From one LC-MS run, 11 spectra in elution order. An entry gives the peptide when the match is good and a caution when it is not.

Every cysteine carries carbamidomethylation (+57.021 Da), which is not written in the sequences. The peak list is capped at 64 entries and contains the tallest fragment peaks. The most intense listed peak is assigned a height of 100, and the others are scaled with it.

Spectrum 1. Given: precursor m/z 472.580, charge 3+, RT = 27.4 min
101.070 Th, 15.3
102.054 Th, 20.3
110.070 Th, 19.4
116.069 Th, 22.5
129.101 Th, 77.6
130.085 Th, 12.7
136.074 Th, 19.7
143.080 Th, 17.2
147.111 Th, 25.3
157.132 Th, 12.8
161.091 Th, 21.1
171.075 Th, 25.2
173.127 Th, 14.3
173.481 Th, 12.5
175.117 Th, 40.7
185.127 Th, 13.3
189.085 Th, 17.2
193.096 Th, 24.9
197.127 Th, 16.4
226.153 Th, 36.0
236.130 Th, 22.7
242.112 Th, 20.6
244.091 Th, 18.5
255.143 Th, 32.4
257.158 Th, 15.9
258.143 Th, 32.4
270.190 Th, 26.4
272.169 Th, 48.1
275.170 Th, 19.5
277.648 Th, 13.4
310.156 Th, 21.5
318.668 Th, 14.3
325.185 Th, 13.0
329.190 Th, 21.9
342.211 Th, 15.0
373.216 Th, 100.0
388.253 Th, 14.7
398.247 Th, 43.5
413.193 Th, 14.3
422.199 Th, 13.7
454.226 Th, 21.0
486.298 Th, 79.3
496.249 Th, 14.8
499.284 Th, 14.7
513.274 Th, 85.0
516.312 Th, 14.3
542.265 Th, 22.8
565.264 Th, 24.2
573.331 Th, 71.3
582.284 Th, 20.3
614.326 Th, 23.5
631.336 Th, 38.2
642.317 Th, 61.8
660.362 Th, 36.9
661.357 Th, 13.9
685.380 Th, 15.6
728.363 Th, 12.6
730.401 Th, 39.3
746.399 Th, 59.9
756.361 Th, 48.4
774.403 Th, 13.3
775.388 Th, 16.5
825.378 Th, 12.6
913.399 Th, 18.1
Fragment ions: 373.216 y3 | 513.274 b4 | 486.298 y4 | 573.331 y5 | 642.317 b5 | 756.361 b6 | 272.169 y2 | 398.247 b3 | 175.117 y1 | 660.362 y6 | 255.143 y2-17 | 270.190 b2 | 102.054 Imm-E | 244.091 QD internal | 913.399 b8-17 | 101.070 Imm-Q | 496.249 b4-17 | 413.193 b7-18^2 | 422.199 b7^2 | 774.403 y7 | 825.378 b7-18 | 728.363 a6
Peptide: RLQDENSSITPR, 99%

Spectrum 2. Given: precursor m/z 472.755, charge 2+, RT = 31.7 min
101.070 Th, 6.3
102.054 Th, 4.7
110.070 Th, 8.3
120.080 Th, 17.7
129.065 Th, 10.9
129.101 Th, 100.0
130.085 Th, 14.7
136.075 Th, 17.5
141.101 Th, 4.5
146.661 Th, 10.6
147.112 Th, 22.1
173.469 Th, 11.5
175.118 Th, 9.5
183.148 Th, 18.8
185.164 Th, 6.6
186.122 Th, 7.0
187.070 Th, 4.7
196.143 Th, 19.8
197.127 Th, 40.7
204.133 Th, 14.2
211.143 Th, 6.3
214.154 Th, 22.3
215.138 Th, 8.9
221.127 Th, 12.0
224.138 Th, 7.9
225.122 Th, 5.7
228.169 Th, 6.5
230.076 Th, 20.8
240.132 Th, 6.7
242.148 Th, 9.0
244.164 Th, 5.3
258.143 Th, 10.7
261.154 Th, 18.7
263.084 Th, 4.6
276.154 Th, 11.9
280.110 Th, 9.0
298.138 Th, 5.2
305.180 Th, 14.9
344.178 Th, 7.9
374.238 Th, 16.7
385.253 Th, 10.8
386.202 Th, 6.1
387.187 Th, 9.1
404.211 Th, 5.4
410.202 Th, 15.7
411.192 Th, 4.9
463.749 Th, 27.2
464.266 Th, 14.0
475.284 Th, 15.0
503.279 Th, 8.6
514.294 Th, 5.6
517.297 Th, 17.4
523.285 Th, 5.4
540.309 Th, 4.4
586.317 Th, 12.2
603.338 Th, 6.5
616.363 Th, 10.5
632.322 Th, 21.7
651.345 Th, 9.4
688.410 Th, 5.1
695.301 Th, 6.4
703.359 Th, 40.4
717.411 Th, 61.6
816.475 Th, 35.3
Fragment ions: 129.101 y1-18 | 703.359 y6 | 463.749 prec-18^2 | 214.154 a2 | 147.112 y1 | 632.322 y5 | 517.297 y4 | 410.202 b4-18 | 130.085 y1-17 | 276.154 y2 | 258.143 y2-18 | 651.345 b6-18 | 387.187 y3-17 | 242.148 b2 | 224.138 b2-18 | 101.070 a1 | 386.202 y3-18 | 225.122 b2-17 | 523.285 b5-18 | 404.211 y3 | 102.054 Imm-E
Peptide: QIADLQEK, 99%
Probable second peptide in the scan: KVTLELGGK (2+), giving 204.133 y2 | 228.169 b2 | 261.154 y3 | 374.238 y4 | 503.279 y5 | 616.363 y6 | 717.411 y7 | 816.475 y8

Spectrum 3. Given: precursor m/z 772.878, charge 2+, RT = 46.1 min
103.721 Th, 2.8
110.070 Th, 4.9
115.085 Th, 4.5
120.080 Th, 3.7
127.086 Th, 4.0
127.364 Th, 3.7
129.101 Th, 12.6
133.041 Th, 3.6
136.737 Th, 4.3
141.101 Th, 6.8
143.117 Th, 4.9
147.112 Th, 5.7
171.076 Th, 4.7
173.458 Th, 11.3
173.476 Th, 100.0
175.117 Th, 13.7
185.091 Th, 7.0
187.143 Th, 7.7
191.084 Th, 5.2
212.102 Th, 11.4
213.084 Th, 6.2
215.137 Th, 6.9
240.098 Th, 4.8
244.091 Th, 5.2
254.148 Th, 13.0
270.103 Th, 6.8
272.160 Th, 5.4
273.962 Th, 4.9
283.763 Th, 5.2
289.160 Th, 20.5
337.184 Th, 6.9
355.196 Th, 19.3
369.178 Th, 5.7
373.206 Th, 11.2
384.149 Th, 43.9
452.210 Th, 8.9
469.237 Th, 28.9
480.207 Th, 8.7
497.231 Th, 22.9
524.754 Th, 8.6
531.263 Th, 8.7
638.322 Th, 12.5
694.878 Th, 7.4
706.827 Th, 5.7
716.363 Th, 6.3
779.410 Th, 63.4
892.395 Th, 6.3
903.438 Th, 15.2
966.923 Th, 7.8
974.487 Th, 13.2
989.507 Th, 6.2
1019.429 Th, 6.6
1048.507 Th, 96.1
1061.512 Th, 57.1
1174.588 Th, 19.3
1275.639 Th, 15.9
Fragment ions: 1048.507 y10 | 779.410 y7 | 384.149 b4 | 469.237 a5 | 497.231 b5 | 175.117 y1 | 480.207 b5-17 | 524.754 y10^2 | 185.091 a2 | 213.084 b2 | 110.070 Imm-H
Peptide: DPNGLPGDPGEHALR, 85%

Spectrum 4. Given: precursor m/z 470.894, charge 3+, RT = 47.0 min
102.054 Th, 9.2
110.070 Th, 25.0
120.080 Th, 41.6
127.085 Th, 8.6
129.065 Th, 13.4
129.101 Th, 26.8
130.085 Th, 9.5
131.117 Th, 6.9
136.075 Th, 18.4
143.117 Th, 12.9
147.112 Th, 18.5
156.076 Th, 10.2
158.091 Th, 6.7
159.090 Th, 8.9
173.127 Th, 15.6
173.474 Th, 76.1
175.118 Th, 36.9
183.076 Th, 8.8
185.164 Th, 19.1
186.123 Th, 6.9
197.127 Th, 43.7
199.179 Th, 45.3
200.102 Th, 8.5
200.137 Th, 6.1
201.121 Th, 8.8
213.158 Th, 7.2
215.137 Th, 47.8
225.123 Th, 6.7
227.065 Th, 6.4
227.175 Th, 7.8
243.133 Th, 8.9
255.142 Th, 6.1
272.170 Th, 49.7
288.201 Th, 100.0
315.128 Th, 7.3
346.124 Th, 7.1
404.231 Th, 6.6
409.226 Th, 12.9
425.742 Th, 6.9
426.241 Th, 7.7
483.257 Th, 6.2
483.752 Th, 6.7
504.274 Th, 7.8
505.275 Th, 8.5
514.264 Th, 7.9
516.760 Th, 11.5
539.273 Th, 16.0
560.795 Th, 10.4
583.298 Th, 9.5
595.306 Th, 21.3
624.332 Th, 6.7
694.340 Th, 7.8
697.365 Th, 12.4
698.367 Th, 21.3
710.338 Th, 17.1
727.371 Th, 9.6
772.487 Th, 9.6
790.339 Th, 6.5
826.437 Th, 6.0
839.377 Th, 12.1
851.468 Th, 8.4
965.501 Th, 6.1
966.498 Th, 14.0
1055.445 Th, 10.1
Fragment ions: 272.170 y2 | 199.179 a2 | 175.118 y1 | 110.070 Imm-H | 595.306 y4 | 710.338 y5 | 409.226 y3 | 839.377 y6 | 1055.445 y8 | 102.054 Imm-E | 159.090 Imm-W | 227.175 b2 | 346.124 EDT internal | 158.091 y1-17 | 255.142 y2-17
Peptide: LIEDTEDWHPR, 99%

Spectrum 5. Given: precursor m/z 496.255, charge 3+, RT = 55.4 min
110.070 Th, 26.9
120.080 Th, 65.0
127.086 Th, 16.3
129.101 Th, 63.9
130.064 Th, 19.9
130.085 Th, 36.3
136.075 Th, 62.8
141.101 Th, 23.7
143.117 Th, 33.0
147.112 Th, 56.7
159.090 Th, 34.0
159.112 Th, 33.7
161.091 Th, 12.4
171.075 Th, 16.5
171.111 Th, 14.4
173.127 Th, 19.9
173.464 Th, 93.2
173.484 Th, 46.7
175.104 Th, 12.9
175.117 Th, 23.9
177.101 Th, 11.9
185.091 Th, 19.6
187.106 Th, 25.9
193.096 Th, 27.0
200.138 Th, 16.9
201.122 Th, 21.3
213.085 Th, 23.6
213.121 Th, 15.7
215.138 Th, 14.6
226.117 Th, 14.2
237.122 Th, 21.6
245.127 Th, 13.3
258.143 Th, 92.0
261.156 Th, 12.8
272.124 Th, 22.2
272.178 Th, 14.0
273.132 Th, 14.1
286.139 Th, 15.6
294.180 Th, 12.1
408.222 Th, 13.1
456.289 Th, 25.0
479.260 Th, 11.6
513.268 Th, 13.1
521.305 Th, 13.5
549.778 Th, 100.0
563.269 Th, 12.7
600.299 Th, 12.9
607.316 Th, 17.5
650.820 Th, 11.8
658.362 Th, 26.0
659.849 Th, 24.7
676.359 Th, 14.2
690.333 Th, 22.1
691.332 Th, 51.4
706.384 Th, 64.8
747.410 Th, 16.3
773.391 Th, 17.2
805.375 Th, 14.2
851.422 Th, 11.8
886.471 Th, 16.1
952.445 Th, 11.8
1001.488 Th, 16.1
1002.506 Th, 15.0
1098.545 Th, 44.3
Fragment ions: 549.778 y9^2 | 120.080 Imm-F | 129.101 y1-18 | 147.112 y1 | 691.332 PDLDHI internal | 1098.545 y9 | 130.085 y1-17 | 159.112 a2 | 110.070 Imm-H | 658.362 y5 | 187.106 b2 | 773.391 y6 | 886.471 y7 | 1001.488 y8 | 521.305 y4 | 408.222 y3 | 600.299 y10^2 | 261.156 y4^2 | 294.180 y2 | 650.820 y11^2 | 479.260 LDHI internal
Peptide: VSTTPDLDHINFK, 99%

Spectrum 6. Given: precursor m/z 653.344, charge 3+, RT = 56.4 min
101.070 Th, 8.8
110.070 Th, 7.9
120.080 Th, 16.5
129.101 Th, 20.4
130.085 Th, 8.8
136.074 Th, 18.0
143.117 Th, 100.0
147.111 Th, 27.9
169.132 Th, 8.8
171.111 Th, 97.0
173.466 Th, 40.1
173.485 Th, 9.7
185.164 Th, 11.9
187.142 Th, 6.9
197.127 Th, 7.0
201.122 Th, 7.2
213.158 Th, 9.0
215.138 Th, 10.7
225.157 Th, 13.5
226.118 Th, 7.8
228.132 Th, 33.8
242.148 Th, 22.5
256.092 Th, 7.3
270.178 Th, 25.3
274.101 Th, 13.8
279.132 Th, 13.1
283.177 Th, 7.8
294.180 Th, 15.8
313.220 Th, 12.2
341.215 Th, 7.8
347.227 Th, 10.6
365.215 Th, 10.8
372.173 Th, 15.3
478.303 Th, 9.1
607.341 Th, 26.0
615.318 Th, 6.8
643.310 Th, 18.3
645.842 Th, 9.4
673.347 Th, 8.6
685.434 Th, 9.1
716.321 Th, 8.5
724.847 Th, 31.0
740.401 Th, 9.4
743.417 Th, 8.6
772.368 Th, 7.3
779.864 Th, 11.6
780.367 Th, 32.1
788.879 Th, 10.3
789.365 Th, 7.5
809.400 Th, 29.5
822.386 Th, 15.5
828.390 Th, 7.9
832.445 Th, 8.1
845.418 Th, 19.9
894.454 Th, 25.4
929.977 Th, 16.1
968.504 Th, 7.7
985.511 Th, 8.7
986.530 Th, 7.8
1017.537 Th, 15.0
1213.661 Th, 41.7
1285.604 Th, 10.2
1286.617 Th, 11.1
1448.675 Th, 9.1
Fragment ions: 143.117 a2 | 171.111 b2 | 1213.661 y11 | 228.132 b3 | 809.400 y15^2 | 147.111 y1 | 607.341 y11^2 | 894.454 y17^2 | 242.148 AGI internal | 129.101 y1-18 | 929.977 y18^2 | 1017.537 y9 | 274.101 GDT internal | 313.220 a4 | 215.138 IT internal | 347.227 y3 | 130.085 y1-17 | 169.132 PV-28 internal | 101.070 Imm-Q | 832.445 y7 | 341.215 b4 | 256.092 GDT-18 internal | 772.368 y14-17^2 | 201.122 TV internal | 197.127 PV internal | 187.142 IT-28 internal
Peptide: VAGIGDTMPVGKDQEITVK, 99%
Probable second peptide in the scan: VAVLQYGNENQHQLAFK (3+), giving 270.178 b3 | 294.180 y2 | 365.215 y3 | 743.417 y6 | 985.511 y8 | 1448.675 y12

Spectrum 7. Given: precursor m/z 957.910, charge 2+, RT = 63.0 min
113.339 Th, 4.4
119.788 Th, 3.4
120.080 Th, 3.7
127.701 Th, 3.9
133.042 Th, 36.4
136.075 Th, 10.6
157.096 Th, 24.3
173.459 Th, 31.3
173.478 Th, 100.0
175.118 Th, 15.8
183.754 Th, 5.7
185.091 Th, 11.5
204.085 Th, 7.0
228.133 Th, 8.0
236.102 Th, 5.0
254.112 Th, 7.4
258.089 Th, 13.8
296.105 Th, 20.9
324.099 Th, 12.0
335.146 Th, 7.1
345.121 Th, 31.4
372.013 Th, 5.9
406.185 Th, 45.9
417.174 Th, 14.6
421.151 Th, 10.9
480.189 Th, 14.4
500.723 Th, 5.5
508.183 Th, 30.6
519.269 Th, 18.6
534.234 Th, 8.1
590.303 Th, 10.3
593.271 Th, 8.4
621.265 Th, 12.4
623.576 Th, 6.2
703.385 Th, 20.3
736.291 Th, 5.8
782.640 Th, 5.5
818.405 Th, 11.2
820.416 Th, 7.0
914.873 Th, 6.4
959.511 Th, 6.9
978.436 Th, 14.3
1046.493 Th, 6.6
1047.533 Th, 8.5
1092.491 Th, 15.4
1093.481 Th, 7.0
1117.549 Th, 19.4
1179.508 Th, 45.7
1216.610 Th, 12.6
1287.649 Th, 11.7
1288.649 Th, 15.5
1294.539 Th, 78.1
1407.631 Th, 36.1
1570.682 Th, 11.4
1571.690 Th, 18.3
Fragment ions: 1294.539 y11 | 406.185 y3 | 1179.508 y10 | 133.042 Imm-C(cam) | 1407.631 y12 | 345.121 b3 | 508.183 b4 | 157.096 a2 | 296.105 CY-28 internal | 703.385 y6 | 519.269 y4 | 1571.690 y13 isotope | 175.118 y1 | 1092.491 y9 | 480.189 a4 | 978.436 y8 | 258.089 PC internal | 621.265 b5 | 324.099 CY internal | 185.091 b2 | 1570.682 y13 | 818.405 y7 | 421.151 PCY internal | 136.075 Imm-Y | 590.303 y5 | 593.271 a5 | 534.234 PCYI internal | 335.146 y2 | 736.291 b6
Peptide: SPCYIDSNCDLAIACR, 99%

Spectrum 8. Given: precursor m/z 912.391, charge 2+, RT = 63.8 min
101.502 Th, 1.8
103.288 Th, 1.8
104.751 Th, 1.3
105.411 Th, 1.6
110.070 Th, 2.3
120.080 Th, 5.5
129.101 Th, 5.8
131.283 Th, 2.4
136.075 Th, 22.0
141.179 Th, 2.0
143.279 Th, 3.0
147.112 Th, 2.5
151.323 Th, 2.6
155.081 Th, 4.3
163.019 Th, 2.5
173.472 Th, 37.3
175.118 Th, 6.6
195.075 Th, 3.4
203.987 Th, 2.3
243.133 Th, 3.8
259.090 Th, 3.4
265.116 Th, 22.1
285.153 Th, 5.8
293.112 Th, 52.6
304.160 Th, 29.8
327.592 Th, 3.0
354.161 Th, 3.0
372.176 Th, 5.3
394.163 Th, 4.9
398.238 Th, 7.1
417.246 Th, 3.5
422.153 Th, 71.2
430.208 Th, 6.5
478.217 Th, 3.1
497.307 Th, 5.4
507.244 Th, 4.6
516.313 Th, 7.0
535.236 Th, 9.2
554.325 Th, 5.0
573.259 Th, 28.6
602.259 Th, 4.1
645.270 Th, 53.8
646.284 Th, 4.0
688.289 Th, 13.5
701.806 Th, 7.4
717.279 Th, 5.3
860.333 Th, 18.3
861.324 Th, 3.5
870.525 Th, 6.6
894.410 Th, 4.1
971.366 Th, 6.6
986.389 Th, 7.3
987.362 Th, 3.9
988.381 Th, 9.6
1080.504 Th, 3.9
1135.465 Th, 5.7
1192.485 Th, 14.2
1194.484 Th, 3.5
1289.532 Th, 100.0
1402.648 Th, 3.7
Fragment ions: 1289.532 y12 | 422.153 b3 | 645.270 y12^2 | 293.112 b2 | 304.160 y2 | 573.259 y5 | 265.116 a2 | 136.075 Imm-Y | 860.333 y8 | 1192.485 y11 | 688.289 y6 | 535.236 b4 | 701.806 y13^2 | 971.366 y9-17 | 175.118 y1 | 430.208 PGFQ internal | 1135.465 y10 | 120.080 Imm-F | 372.176 EEL internal | 394.163 a3 | 507.244 a4 | 155.081 PG internal | 243.133 EL internal | 259.090 EE internal
Peptide: YEELPGFQGDDGPDER, 99%

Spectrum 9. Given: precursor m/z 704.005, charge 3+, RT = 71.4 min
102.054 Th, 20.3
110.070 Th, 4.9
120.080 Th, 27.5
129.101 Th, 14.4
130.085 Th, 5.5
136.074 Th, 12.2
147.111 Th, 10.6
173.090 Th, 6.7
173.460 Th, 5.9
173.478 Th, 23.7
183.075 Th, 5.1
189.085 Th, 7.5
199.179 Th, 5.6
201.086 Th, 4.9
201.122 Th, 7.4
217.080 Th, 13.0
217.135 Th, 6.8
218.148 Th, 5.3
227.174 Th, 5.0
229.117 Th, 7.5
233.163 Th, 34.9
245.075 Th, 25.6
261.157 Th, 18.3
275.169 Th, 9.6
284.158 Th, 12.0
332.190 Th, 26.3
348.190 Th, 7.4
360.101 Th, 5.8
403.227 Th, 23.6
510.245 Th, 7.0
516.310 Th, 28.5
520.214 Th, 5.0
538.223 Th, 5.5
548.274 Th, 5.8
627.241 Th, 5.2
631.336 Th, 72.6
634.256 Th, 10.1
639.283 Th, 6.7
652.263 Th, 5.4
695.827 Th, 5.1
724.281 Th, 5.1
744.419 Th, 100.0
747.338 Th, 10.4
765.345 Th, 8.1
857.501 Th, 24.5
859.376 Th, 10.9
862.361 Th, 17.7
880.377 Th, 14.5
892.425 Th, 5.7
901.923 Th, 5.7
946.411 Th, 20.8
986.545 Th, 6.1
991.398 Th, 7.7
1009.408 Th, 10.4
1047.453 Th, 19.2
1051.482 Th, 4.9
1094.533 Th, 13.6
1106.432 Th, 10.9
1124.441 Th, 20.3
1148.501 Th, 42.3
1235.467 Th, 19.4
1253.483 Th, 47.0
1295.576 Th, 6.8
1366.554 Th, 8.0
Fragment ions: 744.419 y8 | 631.336 y7 | 1253.483 b11 | 516.310 y6 | 332.190 y4 | 245.075 DE internal | 857.501 y9 | 403.227 y5 | 102.054 a1 | 1124.441 b10 | 1235.467 b11-18 | 862.361 b8-18 | 880.377 b8 | 129.101 y1-18 | 217.080 DE-28 internal | 1106.432 b10-18 | 147.111 y1 | 747.338 b7-18 | 1009.408 b9 | 634.256 b6-18 | 275.169 y3 | 765.345 b7 | 1366.554 b12 | 991.398 b9-18 | 229.117 LD internal | 201.122 y2-17 | 173.090 a2 | 986.545 y10 | 360.101 DED internal | 199.179 IL-28 internal | 130.085 y1-17 | 538.223 b5 | 652.263 b6 | 218.148 y2 | 627.241 b11^2 | 183.075 b2-18 | 520.214 b5-18 | 227.174 IL internal | 110.070 Imm-H | 201.086 b2
Peptide: EAEAHNLDEDEILDLAGGAK, 99%

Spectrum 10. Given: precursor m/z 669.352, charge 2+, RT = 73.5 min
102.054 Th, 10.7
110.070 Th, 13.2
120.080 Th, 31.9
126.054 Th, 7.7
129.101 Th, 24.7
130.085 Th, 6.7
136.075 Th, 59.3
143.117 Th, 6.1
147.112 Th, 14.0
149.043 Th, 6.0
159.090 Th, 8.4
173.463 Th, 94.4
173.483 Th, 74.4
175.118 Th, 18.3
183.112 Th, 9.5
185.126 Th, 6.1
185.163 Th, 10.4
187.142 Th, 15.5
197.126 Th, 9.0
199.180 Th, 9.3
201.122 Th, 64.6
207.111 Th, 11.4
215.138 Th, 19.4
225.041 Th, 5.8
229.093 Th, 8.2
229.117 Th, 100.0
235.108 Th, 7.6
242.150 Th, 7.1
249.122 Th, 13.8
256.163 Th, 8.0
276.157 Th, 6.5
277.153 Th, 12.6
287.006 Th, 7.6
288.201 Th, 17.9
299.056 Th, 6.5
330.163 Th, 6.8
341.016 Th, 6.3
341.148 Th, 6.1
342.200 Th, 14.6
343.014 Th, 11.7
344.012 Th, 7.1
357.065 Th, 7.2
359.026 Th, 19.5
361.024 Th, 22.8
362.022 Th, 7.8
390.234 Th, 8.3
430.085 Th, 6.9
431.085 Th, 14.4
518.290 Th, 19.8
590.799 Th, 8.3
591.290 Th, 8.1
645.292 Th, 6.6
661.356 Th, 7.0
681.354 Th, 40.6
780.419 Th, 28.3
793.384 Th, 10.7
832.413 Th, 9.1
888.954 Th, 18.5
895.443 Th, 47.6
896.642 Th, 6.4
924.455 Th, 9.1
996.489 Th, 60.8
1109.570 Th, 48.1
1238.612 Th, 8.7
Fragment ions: 229.117 b2 | 201.122 a2 | 996.489 y8 | 136.075 Imm-Y | 1109.570 y9 | 895.443 y7 | 681.354 y5 | 780.419 y6 | 518.290 y4 | 215.138 LT internal | 175.118 y1 | 288.201 y2 | 187.142 LT-28 internal | 342.200 b3 | 102.054 Imm-E | 197.126 LT-18 internal | 1238.612 y10 | 330.163 LTD internal
Peptide: VELTDVYTELR, 99%

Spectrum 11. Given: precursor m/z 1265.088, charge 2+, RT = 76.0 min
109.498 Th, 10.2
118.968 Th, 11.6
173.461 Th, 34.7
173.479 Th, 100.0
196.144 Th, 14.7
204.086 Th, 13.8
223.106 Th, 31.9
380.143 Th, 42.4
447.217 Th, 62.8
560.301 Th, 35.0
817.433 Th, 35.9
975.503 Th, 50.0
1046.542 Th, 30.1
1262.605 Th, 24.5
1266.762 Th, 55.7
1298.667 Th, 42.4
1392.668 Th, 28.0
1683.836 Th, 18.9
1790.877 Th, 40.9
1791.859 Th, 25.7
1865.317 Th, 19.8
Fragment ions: 447.217 y4 | 975.503 y10 | 817.433 y8 | 560.301 y5 | 1046.542 y11 | 1392.668 y15
Peptide: VSSAGMGAGGAGSFMGSAASAGSILGNEK, 60%

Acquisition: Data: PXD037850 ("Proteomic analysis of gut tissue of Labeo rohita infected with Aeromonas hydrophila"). This sample is of Labeo rohita origin. Peptides were produced with trypsin as the protease. The instrument was Orbitrap Fusion, and the fragmentation method was HCD.